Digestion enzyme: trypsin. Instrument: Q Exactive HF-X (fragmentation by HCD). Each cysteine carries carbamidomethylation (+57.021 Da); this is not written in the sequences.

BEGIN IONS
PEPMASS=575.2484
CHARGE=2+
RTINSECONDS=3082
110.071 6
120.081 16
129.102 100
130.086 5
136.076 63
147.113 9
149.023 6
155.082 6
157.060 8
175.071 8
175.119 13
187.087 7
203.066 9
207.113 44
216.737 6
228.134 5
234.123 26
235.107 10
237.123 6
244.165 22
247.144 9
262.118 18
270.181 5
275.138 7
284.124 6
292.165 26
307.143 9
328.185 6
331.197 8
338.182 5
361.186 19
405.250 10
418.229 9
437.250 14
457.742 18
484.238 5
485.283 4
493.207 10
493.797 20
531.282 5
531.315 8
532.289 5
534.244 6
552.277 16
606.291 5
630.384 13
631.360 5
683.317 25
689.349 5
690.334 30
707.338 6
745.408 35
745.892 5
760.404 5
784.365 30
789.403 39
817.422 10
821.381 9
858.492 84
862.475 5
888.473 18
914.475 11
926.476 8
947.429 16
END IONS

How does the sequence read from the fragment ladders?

The neutral mass of the precursor (m/z 575.2484, 2+) is 1148.482 Da.

Beginning at water plus a proton (19.018), read the y ions from the C-terminus:
y1 175.119: +156.101 = R
y2 338.182: +163.063 = Y
y3 437.250: +99.068 = V
y4 552.277: +115.027 = D
y5 683.317: +131.040 = M
y6 784.365: +101.048 = T
y7 947.429: +163.064 = Y
From: last y ion; to: whole peptide (MH+); difference: 202.06 = perhaps A + M, or D + S (order unknown)

Partial sequence: <202.06>YTMDVYR.

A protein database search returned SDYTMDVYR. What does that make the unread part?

- SD: calculated 202.059, observed 202.06
The peptide's calculated mass is 1148.481 Da.

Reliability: 99%
Fragment ions: 175.119 [y1+] | 338.182 [y2+] | 437.250 [y3+] | 552.277 [y4+] | 683.317 [y5+] | 784.365 [y6+] | 947.429 [y7+] | 203.066 [b2+] | 175.071 [a2+] | 136.076 [Imm-Y]
Likely also present: YKIDVLSSPK/2 at m/z 575.33, with 147.113 [y1+] | 244.165 [y2+] | 292.165 [b2+] | 331.197 [y3+] | 405.250 [b3+] | 418.229 [y4+] | 531.315 [y5+] | 630.384 [y6+] | 745.408 [y7+] | 858.492 [y8+]